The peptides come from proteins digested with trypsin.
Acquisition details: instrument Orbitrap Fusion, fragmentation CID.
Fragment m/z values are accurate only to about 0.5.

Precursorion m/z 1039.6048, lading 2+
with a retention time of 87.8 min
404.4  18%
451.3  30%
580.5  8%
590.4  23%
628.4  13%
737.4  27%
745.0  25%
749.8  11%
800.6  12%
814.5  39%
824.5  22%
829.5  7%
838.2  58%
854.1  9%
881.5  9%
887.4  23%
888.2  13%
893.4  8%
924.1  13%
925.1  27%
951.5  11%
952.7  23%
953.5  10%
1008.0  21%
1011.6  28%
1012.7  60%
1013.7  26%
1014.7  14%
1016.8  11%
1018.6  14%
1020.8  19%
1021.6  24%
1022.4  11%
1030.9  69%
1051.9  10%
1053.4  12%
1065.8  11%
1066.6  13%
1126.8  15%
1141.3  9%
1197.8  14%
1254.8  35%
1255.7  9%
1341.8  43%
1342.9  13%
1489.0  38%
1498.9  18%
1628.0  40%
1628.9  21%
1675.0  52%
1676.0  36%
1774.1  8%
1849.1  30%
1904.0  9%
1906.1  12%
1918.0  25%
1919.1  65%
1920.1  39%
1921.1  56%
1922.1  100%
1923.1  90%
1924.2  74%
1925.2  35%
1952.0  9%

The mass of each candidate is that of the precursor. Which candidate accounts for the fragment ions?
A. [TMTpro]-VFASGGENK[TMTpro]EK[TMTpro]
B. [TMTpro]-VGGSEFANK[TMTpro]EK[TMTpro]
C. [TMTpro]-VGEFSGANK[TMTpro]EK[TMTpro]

C - [TMTpro]-VGEFSGANK[TMTpro]EK[TMTpro].

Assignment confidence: 99%
Peak assignments: prec-H2O²⁺ = 1030.9 | y3 = 1012.7 | y10²⁺ = 838.2 | y10 = 1675.0 | y7 = 1341.8 | b10 = 1628.0 | b10²⁺ = 814.5 | y8 = 1489.0 | y10+i = 1676.0 | y6 = 1254.8 | y1 = 451.3 | b4 = 737.4 | y3+i = 1013.7 | y8²⁺ = 745.0 | b3 = 590.4 | b5 = 824.5 | b10+i = 1628.9 | b1 = 404.4 | b9 = 1498.9 | y4 = 1126.8 | y5 = 1197.8 | b8 = 1066.6 | y7+i = 1342.9 | y9-H2O²⁺ = 800.6 | y6+i = 1255.7 | b6 = 881.5 | y2 = 580.5